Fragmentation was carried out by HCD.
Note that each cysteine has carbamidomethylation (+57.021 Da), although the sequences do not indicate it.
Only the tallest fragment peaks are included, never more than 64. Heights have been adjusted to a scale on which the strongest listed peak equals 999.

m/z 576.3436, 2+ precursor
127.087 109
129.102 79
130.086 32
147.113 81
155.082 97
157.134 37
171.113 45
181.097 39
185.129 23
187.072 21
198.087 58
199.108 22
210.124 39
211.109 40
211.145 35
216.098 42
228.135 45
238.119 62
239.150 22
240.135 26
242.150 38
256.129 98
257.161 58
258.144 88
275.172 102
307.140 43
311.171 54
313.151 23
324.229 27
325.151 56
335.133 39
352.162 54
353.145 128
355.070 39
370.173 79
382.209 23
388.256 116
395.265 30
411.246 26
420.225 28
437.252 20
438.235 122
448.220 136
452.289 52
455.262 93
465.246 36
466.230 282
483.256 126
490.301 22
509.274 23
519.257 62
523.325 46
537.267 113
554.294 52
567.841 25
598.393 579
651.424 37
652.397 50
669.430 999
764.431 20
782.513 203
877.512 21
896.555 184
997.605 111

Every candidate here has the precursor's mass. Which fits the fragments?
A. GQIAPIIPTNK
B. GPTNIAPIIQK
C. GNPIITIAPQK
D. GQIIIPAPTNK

Answer: B (GPTNIAPIIQK). b and y ions matched to peaks: 1 for A, 15 for B, 4 for C and 1 for D.

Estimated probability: 99%
Peak identities:
a2	127.09
y1-H2O	129.10
y1-NH3	130.09
y1	147.11
b2	155.08
internal IA-CO	157.13
internal PT-CO	171.11
internal PT-H2O	181.10
internal IA	185.13
internal TN-H2O	198.09
internal PT	199.11
internal PI	211.15
internal TN	216.10
a3	228.14
b3-H2O	238.12
internal IQ	242.15
b3	256.13
y2-H2O	257.16
y2-NH3	258.14
y2	275.17
internal PTN	313.15
internal PII	324.23
b4-H2O	352.16
b4-NH3	353.15
b4	370.17
y3	388.26
internal IAPI	395.27
internal PIIQ	452.29
a5	455.26
b5-H2O	465.25
b5-NH3	466.23
b5	483.26
y9-H2O^2	490.30
b6-NH3	537.27
b6	554.29
y5	598.39
y6-NH3	652.40
y6	669.43
b8	764.43
y7	782.51
b9	877.51
y8	896.56
y9	997.61